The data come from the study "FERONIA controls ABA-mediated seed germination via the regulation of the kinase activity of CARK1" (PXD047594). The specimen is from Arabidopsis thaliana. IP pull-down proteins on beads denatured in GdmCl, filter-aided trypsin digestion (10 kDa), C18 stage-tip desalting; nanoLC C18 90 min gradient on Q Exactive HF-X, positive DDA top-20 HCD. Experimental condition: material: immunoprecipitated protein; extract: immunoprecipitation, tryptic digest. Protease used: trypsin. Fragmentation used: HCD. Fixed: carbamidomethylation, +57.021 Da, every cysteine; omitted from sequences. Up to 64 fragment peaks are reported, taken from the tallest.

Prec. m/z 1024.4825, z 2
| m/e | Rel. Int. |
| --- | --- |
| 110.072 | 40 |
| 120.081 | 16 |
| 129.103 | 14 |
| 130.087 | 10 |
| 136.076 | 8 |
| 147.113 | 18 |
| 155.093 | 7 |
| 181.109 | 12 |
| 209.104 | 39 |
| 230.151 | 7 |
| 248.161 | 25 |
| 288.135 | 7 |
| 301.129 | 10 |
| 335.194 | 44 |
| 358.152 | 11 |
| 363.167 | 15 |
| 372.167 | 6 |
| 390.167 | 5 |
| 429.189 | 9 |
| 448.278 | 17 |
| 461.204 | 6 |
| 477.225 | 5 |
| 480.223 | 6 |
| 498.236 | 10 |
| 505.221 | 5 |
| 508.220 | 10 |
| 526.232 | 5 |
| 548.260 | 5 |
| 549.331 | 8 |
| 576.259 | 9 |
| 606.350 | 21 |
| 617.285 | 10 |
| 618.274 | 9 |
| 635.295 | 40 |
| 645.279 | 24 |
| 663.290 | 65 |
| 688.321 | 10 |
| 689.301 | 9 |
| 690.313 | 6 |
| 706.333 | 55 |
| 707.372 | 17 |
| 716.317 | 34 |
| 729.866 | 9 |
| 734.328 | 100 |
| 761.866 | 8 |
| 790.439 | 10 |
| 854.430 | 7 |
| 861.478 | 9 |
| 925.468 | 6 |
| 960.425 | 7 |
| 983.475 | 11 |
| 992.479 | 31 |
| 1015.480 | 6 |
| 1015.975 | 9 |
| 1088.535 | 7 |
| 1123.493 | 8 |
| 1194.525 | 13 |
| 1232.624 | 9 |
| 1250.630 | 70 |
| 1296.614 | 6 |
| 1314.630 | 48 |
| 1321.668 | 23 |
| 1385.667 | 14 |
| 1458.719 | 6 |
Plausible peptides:
  GTFGYHAPEYAM[Oxidation]TGTLSTK 0.90
Molecular formula: C91H134N22O30S; Mass error: +7.2 ppm; Share of listed intensity explained: 89%; Bond coverage: 13 of 18; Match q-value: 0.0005; Protein: Receptor-like cytoplasmic kinase 1 (CARK1, Q9LUT0); Protein positions: 238-256; Neutral mass: 2046.950 Da; Cleavage: one end was not made by the enzyme
Marked peaks: 734.328 (b7), 1250.630 (y12-CH4SO), 663.290 (b6), 706.333 (a7), 1314.630 (y12), 335.194 (y3), 635.295 (a6), 110.072 (immonium H), 209.104 (HA internal), 716.317 (b7-H2O), 992.479 (precursor-CH4SO^2), 248.161 (y2), 645.279 (b6-H2O), 1321.668 (y13-CH4SO), 606.350 (y6), 147.113 (y1), 448.278 (y4), 120.081 (immonium F), 363.167 (b4), 129.103 (y1-H2O), 1385.667 (y13), 1194.525 (b11), 181.109 (HA-CO internal), 358.152 (GYH internal), 498.236 (a5), 790.439 (y8-CH4SO), 301.129 (YH internal), 130.087 (y1-NH3), 508.220 (b5-H2O), 729.866 (y14-CH4SO^2), 1015.975 (precursor-NH3^2), 429.189 (GYHA internal), 761.866 (y14^2), 1123.493 (b10), 549.331 (y5), 136.076 (immonium Y), 960.425 (b9), 288.135 (b3-H2O), 854.430 (y8), 1088.535 (y10), 230.151 (y2-H2O), 1296.614 (y12-H2O), 372.167 (YHA internal), 925.468 (y9), 1015.480 (precursor-H2O^2), 1458.719 (y14-CH4SO), 461.204 (APEY internal), 505.221 (FGYH internal), 526.232 (b5), 390.167 (PEY internal)